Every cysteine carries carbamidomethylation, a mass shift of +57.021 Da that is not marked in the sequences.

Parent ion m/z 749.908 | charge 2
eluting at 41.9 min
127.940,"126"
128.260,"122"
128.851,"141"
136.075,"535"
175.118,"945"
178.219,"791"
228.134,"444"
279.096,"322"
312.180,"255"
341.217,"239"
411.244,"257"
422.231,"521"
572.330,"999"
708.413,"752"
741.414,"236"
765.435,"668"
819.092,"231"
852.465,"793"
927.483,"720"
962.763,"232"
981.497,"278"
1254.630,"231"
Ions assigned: 175.118 -> y1 +R, 572.330 -> y4 +HFI, 422.231 -> y6^2+ +RD, 228.134 -> b2 +VQ, 341.217 -> b3 +L, 927.483 -> b8
Peptide: VQLVTDRDHFIR
How sure: 90%
Modifications: none | Molecular formula: C66H107N21O19 | Share of listed intensity explained: 39% | Bond coverage: 5 of 11 | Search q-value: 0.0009 | Source protein: Transmembrane prolyl 4-hydroxylase (P4HTM, Q9NXG6) | Protein's organism: Homo sapiens | Neutral mass: 1497.801 Da | Order not shown by the fragments: V1-Q2, V4-D6, R7-D8, H9-I11

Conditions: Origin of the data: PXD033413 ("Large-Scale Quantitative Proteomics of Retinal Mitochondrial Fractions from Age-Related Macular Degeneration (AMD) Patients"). Sampled organism(s): Homo sapiens. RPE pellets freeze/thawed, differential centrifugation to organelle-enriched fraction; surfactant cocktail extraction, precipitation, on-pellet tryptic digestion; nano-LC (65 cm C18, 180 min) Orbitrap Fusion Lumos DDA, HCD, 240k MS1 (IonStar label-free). Experimental condition: material: retinal pigment epithelium, organelle-enriched fraction; clinical group: early AMD (Minnesota Grading System stage 2). The protease here was trypsin. Instrument of acquisition: Orbitrap Fusion Lumos.